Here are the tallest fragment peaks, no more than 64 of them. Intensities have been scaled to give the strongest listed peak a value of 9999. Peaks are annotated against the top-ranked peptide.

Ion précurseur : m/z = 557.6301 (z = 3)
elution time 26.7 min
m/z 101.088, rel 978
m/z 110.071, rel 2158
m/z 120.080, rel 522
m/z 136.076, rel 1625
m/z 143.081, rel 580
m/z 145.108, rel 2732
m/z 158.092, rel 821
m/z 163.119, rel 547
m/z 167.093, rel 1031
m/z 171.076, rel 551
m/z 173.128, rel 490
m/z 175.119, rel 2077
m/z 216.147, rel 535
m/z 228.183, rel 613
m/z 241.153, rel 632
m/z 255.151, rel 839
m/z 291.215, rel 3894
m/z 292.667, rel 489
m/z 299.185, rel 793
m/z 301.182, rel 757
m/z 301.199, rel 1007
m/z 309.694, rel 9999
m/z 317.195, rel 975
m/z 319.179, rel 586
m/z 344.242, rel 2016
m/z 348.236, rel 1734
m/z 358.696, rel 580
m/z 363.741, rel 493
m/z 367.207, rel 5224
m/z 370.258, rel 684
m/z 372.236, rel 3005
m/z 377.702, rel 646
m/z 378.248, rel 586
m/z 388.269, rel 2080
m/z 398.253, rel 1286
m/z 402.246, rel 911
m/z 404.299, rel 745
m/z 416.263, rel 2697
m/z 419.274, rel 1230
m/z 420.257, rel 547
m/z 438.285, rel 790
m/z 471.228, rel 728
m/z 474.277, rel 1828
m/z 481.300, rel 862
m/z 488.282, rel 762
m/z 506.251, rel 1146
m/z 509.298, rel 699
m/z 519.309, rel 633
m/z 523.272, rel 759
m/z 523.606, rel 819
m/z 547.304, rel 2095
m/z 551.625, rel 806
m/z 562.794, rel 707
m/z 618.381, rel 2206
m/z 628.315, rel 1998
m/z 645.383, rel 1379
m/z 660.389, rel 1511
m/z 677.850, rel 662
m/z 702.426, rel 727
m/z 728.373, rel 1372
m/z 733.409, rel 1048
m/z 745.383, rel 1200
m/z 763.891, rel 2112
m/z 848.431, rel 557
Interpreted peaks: 309.694 (y4^2) | 367.207 (y5^2) | 145.108 (cleaved tag) | 416.263 (b3) | 618.381 (y4) | 547.304 (b4) | 388.269 (a3) | 175.119 (y1) | 628.315 (y9^2) | 136.076 (imm(Y)) | 660.389 (b5) | 728.373 (y11^2) | 398.253 (b3-H2O) | 506.251 (y7^2) | 733.409 (y5) | 317.195 (b2) | 158.092 (y1-NH3) | 551.625 (parent-H2O^3) | 299.185 (b2-H2O) | 301.182 (y4-NH3^2) | 562.794 (y8^2) | 677.850 (y10^2) | 519.309 (a4) | 358.696 (y5-NH3^2) | 848.431 (y6) | 216.147 (b1)
Candidate sequences:
1) [iTRAQ4plex]-ATVMLYDDGNK[iTRAQ4plex]R (99%)
PTMs: an iTRAQ 4-plex tag on the N-terminus and an iTRAQ 4-plex tag on K11; Mass error: -1.0 ppm; Intensity explained: 54%; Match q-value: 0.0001; Protein: Vasodilator-stimulated phosphoprotein (VASP, P50552); Species: Homo sapiens; Residues the ladder does not order: G9-K11

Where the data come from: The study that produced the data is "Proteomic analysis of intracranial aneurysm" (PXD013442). The origin of the sample is Homo sapiens. Sample details: material: brain vessel tissue; groups in itraq mix: control and three intracranial aneurysm subgroups (pooled). enzyme=trypsin. The measurements used LTQ Orbitrap as the mass spectrometer and HCD for fragmentation.